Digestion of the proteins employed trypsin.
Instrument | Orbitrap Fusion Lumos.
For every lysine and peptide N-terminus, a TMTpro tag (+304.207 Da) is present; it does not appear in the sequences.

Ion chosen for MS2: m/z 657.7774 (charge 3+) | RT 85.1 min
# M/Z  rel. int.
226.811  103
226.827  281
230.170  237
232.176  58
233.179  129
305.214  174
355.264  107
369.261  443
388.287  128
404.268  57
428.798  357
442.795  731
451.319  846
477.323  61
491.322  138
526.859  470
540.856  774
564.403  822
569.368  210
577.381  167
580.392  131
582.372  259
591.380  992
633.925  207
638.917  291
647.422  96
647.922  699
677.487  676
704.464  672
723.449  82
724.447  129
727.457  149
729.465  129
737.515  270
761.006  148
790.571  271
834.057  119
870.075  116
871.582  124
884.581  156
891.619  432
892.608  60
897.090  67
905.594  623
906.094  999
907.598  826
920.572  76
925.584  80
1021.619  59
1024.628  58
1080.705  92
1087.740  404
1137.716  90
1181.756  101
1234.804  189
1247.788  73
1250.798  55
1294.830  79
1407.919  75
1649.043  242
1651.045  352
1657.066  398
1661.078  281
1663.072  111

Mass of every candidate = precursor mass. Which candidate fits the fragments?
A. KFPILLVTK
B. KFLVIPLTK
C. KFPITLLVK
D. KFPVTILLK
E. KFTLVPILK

The answer is D. b and y ions with a match: 9 for A, 8 for B, 9 for C, 21 for D and 14 for E.

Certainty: near certain
What each peak is: 591.380: b5++ | 451.319: y1 | 564.403: y2 | 540.856: b4++ | 442.795: b2++ | 647.922: b6++ | 677.487: y3 | 704.464: b7++ | 369.261: b1++ | 891.619: y5 | 1087.740: y7 | 638.917: b6-H2O++ | 790.571: y4 | 737.515: b1 | 582.372: b5-H2O++ | 1234.804: y8 | 305.214: tag ion | 884.581: b2 | 761.006: b8++ | 491.322: b3++ | 1181.756: b5 | 1080.705: b4 | 1294.830: b6 | 1407.919: b7